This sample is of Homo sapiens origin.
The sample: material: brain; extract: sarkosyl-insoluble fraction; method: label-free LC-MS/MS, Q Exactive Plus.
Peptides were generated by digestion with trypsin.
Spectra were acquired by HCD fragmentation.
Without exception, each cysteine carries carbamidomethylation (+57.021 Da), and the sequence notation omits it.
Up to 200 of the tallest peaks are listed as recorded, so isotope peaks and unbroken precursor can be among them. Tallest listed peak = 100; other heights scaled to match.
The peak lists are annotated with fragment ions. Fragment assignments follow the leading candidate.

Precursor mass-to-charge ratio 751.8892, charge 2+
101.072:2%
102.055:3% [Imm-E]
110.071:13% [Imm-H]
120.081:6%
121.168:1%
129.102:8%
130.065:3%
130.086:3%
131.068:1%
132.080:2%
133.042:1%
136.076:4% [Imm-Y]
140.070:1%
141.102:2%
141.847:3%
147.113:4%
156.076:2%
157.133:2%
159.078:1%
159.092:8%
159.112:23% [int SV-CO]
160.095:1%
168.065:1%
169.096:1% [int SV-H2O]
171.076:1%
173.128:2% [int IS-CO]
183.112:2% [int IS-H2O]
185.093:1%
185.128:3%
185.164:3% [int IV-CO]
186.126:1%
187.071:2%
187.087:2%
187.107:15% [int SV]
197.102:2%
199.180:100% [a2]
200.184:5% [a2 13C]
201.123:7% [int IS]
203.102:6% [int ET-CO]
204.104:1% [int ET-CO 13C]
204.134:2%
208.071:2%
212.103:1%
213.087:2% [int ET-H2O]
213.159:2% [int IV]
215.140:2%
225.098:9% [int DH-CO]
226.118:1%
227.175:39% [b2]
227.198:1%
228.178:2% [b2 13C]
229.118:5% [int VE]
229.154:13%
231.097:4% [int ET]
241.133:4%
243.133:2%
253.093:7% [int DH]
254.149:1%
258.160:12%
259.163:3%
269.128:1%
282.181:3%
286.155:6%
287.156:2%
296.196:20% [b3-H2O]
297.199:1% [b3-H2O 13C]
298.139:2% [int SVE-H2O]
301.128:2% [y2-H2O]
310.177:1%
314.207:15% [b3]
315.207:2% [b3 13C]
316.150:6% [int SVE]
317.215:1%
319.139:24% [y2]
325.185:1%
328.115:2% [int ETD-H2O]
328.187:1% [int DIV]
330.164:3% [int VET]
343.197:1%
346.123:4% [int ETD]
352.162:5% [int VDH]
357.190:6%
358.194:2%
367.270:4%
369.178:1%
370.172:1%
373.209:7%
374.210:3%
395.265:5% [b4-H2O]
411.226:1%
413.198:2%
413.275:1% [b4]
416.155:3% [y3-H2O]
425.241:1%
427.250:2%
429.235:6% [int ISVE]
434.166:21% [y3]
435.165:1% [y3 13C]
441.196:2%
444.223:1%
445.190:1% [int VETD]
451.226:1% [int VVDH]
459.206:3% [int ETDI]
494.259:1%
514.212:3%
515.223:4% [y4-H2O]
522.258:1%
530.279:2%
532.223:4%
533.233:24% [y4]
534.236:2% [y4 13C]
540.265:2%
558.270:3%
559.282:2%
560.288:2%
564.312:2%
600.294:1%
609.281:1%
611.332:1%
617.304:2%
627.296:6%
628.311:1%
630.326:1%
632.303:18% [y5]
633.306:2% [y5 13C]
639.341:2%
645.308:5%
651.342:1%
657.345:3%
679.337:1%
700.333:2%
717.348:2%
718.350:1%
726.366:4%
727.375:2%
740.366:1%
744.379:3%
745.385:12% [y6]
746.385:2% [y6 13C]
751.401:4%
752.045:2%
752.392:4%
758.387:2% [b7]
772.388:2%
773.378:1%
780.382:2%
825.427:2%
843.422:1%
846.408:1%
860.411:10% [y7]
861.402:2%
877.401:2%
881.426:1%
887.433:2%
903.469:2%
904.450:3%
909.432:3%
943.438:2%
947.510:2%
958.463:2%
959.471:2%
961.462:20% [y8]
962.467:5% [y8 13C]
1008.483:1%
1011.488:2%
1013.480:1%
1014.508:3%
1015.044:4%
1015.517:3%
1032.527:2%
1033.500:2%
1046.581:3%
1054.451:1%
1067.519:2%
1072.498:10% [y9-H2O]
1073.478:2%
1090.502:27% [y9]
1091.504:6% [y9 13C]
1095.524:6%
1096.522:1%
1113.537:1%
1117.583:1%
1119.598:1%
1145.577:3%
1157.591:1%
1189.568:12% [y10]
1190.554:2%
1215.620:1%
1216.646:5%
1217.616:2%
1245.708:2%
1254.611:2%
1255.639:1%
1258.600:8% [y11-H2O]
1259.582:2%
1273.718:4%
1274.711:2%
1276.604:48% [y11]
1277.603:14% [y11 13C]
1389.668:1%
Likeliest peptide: LISVETDIVVDHY
Est. probability: 99%
Formula: C68H107N15O23
Theoretical neutral mass: 1501.7664 Da
Mass error: -1.7 ppm
Backbone bonds with an ion: 10 of 12
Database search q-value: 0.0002
Source protein: Heat shock protein 75 kDa, mitochondrial (TRAP1, Q12931)
Location: 547-559
Organism: Homo sapiens
Stretches of unproven order: H12-Y13